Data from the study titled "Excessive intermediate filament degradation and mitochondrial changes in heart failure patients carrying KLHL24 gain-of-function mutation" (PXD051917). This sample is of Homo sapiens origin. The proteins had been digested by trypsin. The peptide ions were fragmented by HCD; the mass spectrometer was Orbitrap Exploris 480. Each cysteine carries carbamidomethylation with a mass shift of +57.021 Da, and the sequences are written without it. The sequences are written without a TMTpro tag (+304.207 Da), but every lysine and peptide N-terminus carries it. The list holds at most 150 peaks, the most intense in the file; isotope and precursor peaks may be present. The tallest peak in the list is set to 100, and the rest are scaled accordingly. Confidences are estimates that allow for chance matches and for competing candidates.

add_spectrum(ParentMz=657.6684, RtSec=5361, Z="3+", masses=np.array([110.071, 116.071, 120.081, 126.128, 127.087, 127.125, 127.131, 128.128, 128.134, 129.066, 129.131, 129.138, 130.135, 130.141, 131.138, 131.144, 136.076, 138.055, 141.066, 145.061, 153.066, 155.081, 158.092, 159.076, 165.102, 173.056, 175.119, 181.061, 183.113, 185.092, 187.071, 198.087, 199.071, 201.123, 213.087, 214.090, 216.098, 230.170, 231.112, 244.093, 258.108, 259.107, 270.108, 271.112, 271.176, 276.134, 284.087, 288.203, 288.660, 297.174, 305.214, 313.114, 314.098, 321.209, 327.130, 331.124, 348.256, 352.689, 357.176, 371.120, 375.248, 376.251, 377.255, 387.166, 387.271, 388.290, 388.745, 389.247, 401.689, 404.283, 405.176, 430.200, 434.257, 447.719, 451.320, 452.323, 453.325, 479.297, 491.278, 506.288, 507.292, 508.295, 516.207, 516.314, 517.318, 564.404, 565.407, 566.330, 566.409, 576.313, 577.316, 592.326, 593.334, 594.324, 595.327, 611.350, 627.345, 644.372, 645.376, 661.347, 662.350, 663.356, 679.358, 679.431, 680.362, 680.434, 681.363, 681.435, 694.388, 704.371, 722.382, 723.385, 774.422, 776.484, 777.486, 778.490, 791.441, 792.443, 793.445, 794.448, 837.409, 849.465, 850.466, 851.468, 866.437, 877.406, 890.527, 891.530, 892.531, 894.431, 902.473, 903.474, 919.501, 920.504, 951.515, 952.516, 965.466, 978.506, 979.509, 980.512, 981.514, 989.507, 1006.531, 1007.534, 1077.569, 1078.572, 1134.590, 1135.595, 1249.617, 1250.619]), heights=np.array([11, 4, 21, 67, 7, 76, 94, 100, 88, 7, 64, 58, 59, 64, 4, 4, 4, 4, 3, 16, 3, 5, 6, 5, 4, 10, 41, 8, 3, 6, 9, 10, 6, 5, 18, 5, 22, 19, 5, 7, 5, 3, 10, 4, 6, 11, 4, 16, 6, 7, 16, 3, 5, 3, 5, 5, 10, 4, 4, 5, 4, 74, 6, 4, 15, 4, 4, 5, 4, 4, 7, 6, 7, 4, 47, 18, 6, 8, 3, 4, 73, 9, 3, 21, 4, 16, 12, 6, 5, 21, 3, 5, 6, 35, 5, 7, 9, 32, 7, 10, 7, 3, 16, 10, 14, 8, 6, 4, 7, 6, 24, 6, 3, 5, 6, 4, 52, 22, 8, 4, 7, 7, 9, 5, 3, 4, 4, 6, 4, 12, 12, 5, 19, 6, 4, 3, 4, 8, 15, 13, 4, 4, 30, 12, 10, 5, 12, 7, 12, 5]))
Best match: AMSQDGASQFQEVIR
Confidence: 0.99
Chemical formula: C77[13C]7H136N22[15N]2O28S
Theoretical neutral mass: 1969.9852 Da
Error: -0.9 ppm
Cleavages seen: 14 of 14
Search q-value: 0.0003
Protein match: UTP--glucose-1-phosphate uridylyltransferase (UGP2, Q16851)
Organism: Homo sapiens
Order not fixed by the main ion series: none
Interpreted peaks: 128.128 reporter ion, 127.131 reporter ion, 128.134 reporter ion, 127.125 reporter ion, 376.251 b1+, 507.292 b2+, 126.128 reporter ion, 129.131 reporter ion, 130.141 reporter ion, 130.135 reporter ion, 129.138 reporter ion, 791.441 y6+, 175.119 y1+, 594.324 b3+, 644.372 y5+, 1006.531 y8+, 722.382 b4+, 216.098 int(SQ), 516.314 y4+, 120.081 imm. F, 576.313 b3-H2O+, 919.501 y7+, 145.061 int(DG-CO), 288.203 y2+, 305.214 cleaved tag, 387.271 y3+, 902.473 y7-NH3+, 1134.590 y10+, 894.431 b6+, 1249.617 y11+, 1007.534 y8+ M+1, 276.134 int(QF), 173.056 int(DG), 1077.569 y9+, 348.256 a1+, 198.087 int(SQ-H2O), 508.295 b2+ M+1, 627.345 y5-NH3+, 479.297 a2+, 244.093 int(QD), 1135.595 y10+ M+1, 837.409 b5+, 405.176 int(FQE), 694.388 a4+, 645.376 y5+ M+1, 129.066 int(GA), 158.092 y1-NH3+, 566.330 a3+, 271.176 y2-NH3+, 920.504 y7+ M+1, 704.371 b4-H2O+, 723.385 b4+ M+1, 377.255 b1+ M+1, 1250.619 y11+ M+1, 1078.572 y9+ M+1, 258.108 int(QE), 595.327 b3+ M+1, 159.076 int(AS), 903.474 y7-NH3+ M+1, 331.124 int(SQD), 131.138 reporter ion, 387.166 int(FQE-H2O), 965.466 b7+, 877.406 b6-NH3+, 357.176 int(QEV), 131.144 reporter ion, 517.318 y4+ M+1, 989.507 y8-NH3+, 577.316 b3-H2O+ M+1, 866.437 a6+, 313.114 int(SQD-H2O), 141.066 int(AS-H2O)
Looks chimeric with: EGTSLGEVGGPDLK, 3+, precursor 656.37. Ions: 451.320 y1+, 491.278 b2+, 564.404 y2+, 592.326 b3+, 679.358 b4+, 679.431 y3+, 776.484 y4+, 792.443 b5+, 849.465 b6+, 890.527 y6+, 978.506 b7+